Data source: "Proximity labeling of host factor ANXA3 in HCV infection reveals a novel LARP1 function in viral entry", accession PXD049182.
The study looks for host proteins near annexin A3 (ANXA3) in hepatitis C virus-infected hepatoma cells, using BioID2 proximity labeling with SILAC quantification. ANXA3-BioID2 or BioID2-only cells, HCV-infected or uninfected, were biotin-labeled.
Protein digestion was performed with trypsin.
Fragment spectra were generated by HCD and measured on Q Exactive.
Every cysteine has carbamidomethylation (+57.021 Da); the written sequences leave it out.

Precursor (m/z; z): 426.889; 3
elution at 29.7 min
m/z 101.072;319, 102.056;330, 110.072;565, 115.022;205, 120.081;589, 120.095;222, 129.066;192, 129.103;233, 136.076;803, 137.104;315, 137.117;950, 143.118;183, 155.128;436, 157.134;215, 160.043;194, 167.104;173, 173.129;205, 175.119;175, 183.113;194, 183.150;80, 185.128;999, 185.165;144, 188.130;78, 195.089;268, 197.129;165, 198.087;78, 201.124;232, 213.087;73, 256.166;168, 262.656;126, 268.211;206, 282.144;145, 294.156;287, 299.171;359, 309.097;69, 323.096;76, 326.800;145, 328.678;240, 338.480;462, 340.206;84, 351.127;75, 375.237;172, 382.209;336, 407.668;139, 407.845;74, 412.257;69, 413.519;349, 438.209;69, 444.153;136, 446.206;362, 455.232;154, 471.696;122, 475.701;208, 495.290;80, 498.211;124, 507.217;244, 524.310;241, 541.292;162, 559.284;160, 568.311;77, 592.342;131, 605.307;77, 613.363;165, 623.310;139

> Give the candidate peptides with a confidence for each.
1. VGHLSEPLM(ox)NR(+10), 99%

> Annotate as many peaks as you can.
102.056 is imm E | 110.072 is imm H | 129.103 is a2 | 185.128 is y1 | 282.144 is y2-NH3 | 294.156 is b3 | 299.171 is y2 | 328.678 is y5++ | 382.209 is y3-CH4SO | 446.206 is y3 | 495.290 is y4-CH4SO | 559.284 is y4 | 592.342 is y5-CH4SO | 605.307 is b6-H2O | 623.310 is b6

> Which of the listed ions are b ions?
b3 and b6.

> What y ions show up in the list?
y1, y2, y3, y4 and y5.

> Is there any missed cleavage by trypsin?
It has none.